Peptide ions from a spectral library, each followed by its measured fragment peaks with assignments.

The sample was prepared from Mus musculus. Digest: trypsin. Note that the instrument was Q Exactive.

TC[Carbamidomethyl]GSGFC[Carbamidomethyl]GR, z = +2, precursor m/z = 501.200
70.065 19
72.081 20
74.060 21 a1
83.060 3
84.044 10
84.081 20
86.096 28
87.055 4
93.045 2
101.071 7
102.055 4
110.071 100
112.087 5 imm(R-NH3)
115.086 5
116.070 6
119.081 27
120.080 9 imm(F)
127.086 4
129.102 19
130.086 7
133.043 4 imm(C(cam))
136.075 6
138.066 9
143.081 2
143.117 2
145.097 5
147.112 7
155.081 2
158.092 7 y1-NH3
164.118 10
171.076 3
175.119 25 y1
199.180 2
200.139 3
209.139 64
213.159 3
218.058 2
223.154 2
227.048 6
228.098 2
234.090 5 a2
237.134 27
262.084 7 b2
271.176 5
283.139 5
288.201 10
334.149 11
352.160 9
354.212 4
392.171 6 y3
436.229 25
448.253 7
514.297 16
539.239 2 y4
551.254 11
596.257 7 y5
608.302 2
630.298 4
631.289 4
648.307 54
683.288 8 y6
740.311 24 y7
763.334 4
862.403 4
Certainty: 99%